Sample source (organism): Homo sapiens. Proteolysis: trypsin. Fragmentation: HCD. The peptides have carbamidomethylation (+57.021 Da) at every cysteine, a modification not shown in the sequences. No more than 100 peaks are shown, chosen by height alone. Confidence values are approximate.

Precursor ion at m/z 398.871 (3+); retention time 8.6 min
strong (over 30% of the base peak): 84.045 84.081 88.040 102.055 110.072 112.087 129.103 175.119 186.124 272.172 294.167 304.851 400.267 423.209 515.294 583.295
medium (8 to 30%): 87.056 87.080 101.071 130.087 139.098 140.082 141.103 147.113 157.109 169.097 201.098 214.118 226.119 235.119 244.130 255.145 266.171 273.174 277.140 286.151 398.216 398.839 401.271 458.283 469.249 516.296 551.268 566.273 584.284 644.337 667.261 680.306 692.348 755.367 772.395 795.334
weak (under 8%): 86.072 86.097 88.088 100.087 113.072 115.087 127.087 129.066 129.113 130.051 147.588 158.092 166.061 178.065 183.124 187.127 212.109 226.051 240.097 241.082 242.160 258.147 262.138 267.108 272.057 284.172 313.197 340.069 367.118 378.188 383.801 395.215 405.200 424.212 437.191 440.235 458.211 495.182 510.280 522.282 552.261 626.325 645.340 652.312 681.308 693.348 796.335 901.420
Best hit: RHEQEDKPR
Probability correct: 99%
Alternative assignments: none
PTMs: none; Molecular formula: C48H79N19O17; Share of listed intensity explained: 50%; Bond coverage: 7 of 8; From protein: Nuclear speckle splicing regulatory protein 1 (NSRP1, Q9H0G5); Taxon: Homo sapiens; Precursor neutral mass: 1193.591 Da; Order not fixed by the main ion series: R1-H2
Assigned peaks: imm(E-H2O) = 84.045, imm(K-NH3) = 84.081, imm(D) = 88.040, imm(Q) = 101.071, imm(E) = 102.055, imm(H) = 110.072, imm(R-NH3) = 112.087, a1 = 129.113, b2^2+ = 147.588, y1-H2O = 157.109, y1-NH3 = 158.092, y1 = 175.119, b3^2+ = 212.109, y2-NH3 = 255.145, y4^2+ = 258.147, a2 = 266.171, y2 = 272.172, y2 iso1 = 273.174, b2-NH3 = 277.140, b2 = 294.167, y6-NH3^2+ = 378.188, a3 = 395.215, b3-H2O = 405.200, b3 = 423.209, b3 iso1 = 424.212, y4 = 515.294, y4 iso1 = 516.296, b4 = 551.268, y5-H2O = 626.325, y5 = 644.337, y5 iso1 = 645.340, a5 = 652.312, b5 = 680.306, b5 iso1 = 681.308, y6-NH3 = 755.367, y6 = 772.395, b6 = 795.334, b6 iso1 = 796.335